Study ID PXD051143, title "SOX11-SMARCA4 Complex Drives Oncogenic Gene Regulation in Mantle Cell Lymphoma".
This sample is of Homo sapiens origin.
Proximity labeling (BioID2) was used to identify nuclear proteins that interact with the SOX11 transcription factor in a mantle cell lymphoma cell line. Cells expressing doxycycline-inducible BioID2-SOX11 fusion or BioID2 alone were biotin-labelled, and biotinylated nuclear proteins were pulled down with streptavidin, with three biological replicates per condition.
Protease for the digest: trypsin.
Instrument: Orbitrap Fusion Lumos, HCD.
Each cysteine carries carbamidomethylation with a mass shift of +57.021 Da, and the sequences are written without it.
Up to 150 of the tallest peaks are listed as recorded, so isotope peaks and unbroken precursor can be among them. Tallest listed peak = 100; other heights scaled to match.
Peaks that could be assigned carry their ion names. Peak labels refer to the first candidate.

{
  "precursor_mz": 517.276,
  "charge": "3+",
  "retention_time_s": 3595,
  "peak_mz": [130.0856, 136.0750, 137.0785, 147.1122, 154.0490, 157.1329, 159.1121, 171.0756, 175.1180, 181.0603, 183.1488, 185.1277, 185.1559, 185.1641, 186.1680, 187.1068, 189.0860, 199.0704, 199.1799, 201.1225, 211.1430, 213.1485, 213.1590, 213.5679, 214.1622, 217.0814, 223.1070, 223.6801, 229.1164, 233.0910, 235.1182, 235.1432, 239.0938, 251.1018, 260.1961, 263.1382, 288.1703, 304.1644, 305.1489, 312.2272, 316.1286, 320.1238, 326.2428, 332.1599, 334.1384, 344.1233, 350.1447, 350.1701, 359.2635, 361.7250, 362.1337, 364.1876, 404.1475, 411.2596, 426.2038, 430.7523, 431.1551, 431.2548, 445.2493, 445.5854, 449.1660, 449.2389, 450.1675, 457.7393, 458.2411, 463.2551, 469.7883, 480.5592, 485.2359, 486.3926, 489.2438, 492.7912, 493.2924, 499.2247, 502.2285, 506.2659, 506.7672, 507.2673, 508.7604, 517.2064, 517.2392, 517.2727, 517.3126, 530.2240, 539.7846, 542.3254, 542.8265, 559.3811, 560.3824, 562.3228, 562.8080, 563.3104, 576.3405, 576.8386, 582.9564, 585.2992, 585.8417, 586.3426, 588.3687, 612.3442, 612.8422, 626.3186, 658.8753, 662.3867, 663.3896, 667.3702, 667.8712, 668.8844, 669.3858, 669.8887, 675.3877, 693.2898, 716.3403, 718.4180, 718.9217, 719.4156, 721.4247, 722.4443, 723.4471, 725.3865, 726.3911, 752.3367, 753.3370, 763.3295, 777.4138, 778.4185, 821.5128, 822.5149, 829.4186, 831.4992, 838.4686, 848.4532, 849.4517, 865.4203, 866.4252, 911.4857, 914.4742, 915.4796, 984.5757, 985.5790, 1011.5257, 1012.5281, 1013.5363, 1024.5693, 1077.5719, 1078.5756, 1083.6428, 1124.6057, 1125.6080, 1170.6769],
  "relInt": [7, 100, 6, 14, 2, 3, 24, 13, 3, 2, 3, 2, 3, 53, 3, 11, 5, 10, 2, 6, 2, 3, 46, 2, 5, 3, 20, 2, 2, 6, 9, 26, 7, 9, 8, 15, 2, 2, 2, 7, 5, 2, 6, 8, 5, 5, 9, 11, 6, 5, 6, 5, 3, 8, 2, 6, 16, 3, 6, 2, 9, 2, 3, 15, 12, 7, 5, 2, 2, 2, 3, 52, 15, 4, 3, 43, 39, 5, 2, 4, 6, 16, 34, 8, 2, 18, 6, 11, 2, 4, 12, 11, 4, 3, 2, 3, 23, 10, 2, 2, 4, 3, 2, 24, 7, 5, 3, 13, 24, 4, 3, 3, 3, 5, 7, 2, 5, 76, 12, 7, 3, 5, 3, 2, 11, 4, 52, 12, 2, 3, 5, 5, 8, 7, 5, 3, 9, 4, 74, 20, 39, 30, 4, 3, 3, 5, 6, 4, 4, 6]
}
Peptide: none found